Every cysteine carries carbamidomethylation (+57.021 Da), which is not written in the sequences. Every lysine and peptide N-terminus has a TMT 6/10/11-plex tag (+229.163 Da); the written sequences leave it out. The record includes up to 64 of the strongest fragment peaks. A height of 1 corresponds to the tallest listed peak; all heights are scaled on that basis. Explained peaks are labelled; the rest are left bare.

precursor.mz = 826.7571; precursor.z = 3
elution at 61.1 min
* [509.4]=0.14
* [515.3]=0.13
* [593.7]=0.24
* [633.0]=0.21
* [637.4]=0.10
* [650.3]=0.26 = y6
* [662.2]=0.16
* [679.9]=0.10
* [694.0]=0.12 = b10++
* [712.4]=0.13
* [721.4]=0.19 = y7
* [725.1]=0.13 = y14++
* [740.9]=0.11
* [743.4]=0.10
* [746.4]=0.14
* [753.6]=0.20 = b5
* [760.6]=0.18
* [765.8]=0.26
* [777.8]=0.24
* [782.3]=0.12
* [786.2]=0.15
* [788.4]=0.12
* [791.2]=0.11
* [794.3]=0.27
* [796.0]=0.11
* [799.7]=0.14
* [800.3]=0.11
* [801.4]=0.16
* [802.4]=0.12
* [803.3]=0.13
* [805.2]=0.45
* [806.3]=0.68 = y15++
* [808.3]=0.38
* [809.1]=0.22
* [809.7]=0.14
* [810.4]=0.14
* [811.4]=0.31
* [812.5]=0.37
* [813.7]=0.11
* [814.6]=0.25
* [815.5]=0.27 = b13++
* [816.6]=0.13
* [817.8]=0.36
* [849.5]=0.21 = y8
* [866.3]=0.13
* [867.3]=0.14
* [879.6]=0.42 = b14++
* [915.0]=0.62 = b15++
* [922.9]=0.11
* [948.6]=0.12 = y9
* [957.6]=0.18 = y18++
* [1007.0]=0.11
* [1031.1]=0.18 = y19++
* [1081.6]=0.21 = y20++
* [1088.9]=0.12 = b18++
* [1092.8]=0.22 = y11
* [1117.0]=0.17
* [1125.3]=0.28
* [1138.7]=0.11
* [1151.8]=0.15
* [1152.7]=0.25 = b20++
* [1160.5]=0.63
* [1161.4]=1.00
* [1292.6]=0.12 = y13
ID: STFSTNYRSLGSVQAPSYGAR
Estimated probability: 99%
Mods: only the fixed ones
Calculated mass: 2477.2502 Da
Intensity explained: 32%
Backbone bonds with an ion: 14 of 20
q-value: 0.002
From protein: Keratin, type I cytoskeletal 18 (KRT18, P05783)
Taxon: Homo sapiens
Precursor neutral mass: 2477.249 Da
Residues the ladder does not order: S4-T5, S9-L10, G11-S12, P16-Y18, G19-A20

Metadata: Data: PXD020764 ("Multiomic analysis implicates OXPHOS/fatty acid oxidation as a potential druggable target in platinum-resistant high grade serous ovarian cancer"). The origin of the sample is Homo sapiens. Recorded for this sample: material: cells; health: high grade serous ovarian cancer; extract: acetyl-lysine peptide enrichment (acetylome); multiplexed conditions: cell line pairs (platinum-sensitive and resistant), carboplatin 8 h, 24 h or vehicle, plus bridge channel. Enzymatic digestion was performed using trypsin. Instrument used: Orbitrap Fusion. Fragmentation used: CID. Fragment tolerance: 0.5 m/z.